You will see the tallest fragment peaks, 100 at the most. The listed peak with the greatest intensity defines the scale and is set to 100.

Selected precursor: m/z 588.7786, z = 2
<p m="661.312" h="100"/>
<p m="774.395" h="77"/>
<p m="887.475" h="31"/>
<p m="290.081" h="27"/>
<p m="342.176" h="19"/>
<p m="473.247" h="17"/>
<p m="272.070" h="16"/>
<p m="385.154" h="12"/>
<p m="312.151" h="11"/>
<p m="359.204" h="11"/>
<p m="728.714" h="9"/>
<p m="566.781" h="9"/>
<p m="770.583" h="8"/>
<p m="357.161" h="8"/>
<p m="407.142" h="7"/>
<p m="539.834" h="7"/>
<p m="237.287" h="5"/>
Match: EC(cam)ILGMNPSR, near certain
Formula: C47H81N15O16S2
Precursor mass error: -0.1 ppm
Matched intensity: 82%
Cleavages seen: 5 of 9
Source protein: Isoform AML-1G of Runt-related transcription factor 1 (RUNX1, Q01196-8)
Taxon: Homo sapiens
Peak labels: {"661.312": "y(6)", "774.395": "y(7)", "887.475": "y(8)", "290.081": "b(2)", "342.176": "y(3)-17", "473.247": "y(4)", "272.070": "b(2)-18", "385.154": "b(3)-18", "359.204": "y(3)"}

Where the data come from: Taxonomy: Homo sapiens. Sample details: strain: Jurkat Flp-In T-REx; material: GFP-trap immunoprecipitate from cell lysate. Protease: trypsin. Data acquired on Q Exactive. Multiply charged fragments may be listed at their singly charged m/z, since the data were charge-deconvoluted.